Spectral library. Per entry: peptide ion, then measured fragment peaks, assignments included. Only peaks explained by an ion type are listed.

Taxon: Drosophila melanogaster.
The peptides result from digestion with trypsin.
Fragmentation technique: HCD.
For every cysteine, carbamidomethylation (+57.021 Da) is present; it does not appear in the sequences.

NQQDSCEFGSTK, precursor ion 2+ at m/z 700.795
101.072,258 [imm(Q)]
129.103,731 [y1-H2O]
130.087,289 [y1-NH3]
147.113,731 [y1]
226.083,866 [b2-NH3]
243.110,758 [b2]
248.161,250 [y2]
335.193,220 [y3]
371.167,251 [b3]
392.216,770 [y4]
539.284,648 [y5]
650.315,159 [y6-H2O]
668.325,228 [y6]
828.355,289 [y7]
915.395,746 [y8]
1012.400,270 [y9-H2O]
1030.419,999 [y9]
1140.458,187 [y10-H2O]
1141.445,511 [y10-NH3]
1158.476,824 [y10]
Probability: 0.99

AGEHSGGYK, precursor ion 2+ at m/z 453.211
101.072,98 [a2]
102.056,214 [imm(E)]
110.072,350 [imm(H)]
129.066,179 [b2]
129.103,999 [y1-H2O]
130.087,394 [y1-NH3]
136.076,214 [imm(Y)]
147.113,421 [y1]
159.077,101 [internal GE-CO]
187.072,70 [internal GE]
249.099,57 [internal EH-H2O]
267.110,49 [internal EH]
310.178,65 [y2]
324.660,139 [y6++]
339.143,55 [internal HSGG]
367.174,117 [a4]
367.199,64 [y3]
380.176,83 [y7-H2O++]
389.182,52 [y7++]
395.169,104 [b4]
417.692,148 [y8++]
424.221,135 [y4]
444.206,47 [parent-H2O++]
482.202,73 [b5]
511.253,460 [y5]
596.244,167 [b7]
630.302,71 [y6-H2O]
648.313,312 [y6]
731.314,150 [a8]
741.300,51 [b8-H2O]
759.306,147 [b8]
834.378,88 [y8]
Probability: 0.99

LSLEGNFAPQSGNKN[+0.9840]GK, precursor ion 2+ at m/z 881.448
120.082,224 [imm(F)]
129.103,97 [y1-H2O]
147.113,59 [y1]
173.129,53 [a2]
191.119,220 [internal FA-CO]
201.124,125 [b2]
204.135,146 [y2]
219.114,87 [internal FA]
243.135,76 [internal LE]
296.198,159 [b3-H2O]
301.116,39 [internal EGN]
319.163,81 [y3]
330.168,42 [internal SLE]
443.252,47 [b4]
561.304,41 [y5]
597.291,65 [b6-NH3]
612.311,52 [internal PQSGNK]
618.324,120 [y6]
705.356,151 [y7]
761.386,49 [b7]
913.447,102 [y9-NH3]
930.468,999 [y9]
1001.505,345 [y10]
1148.576,198 [y11]
1262.615,55 [y12]
1319.642,244 [y13]
1448.678,60 [y14]
1558.751,56 [b15]
Probability: 0.99

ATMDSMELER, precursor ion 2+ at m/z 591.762
104.054,483 [imm(M)]
145.098,331 [a2]
155.082,63 [b2-H2O]
173.093,317 [b2]
175.120,249 [y1]
201.070,36 [internal SM-H2O]
205.102,122 [internal TM-CO]
215.086,40 [internal TM-H2O]
219.081,49 [internal SM]
233.096,56 [internal TM]
243.135,38 [internal EL]
247.076,118 [internal MD]
286.123,91 [b3-H2O]
304.162,72 [y2]
334.109,40 [internal MDS]
348.124,64 [internal TMD]
417.247,137 [y3]
546.291,229 [y4]
677.333,252 [y5]
764.365,725 [y6]
861.380,97 [y7-H2O]
879.392,999 [y7]
992.421,38 [y8-H2O]
1010.433,690 [y8]
1111.478,36 [y9]
Probability: 0.99

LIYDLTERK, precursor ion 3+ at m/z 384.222
129.103,432 [y1-H2O]
130.087,80 [y1-NH3]
136.076,999 [imm(Y)]
147.113,137 [y1]
199.181,528 [a2]
227.176,67 [b2]
249.161,157 [internal IY-CO]
251.104,169 [internal YD-CO]
277.156,37 [internal IY]
279.099,208 [internal YD]
303.215,112 [y2]
323.699,41 [y5++]
392.183,52 [internal IYD]
432.258,130 [y3]
462.745,89 [y7++]
533.307,403 [y4]
628.379,47 [y5-H2O]
646.392,436 [y5]
743.408,53 [y6-H2O]
744.398,44 [y6-NH3]
761.418,561 [y6]
924.484,121 [y7]
Probability: 0.99

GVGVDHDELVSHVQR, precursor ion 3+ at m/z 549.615
110.072,196 [imm(H)]
129.103,999 [a2]
157.098,161 [b2]
175.120,97 [y1]
214.119,107 [b3]
225.099,47 [internal SH]
253.094,98 [internal DH]
270.157,53 [y4++]
303.178,70 [y2]
313.188,98 [b4]
313.673,74 [y5++]
402.247,137 [y3]
539.307,144 [y4]
610.315,80 [y10++]
626.339,373 [y5]
667.828,70 [y11++]
725.408,124 [y6]
745.874,181 [y13++]
809.347,55 [b8]
838.493,77 [y7]
922.430,97 [b9]
967.538,90 [y8]
1082.564,100 [y9]
Probability: 0.99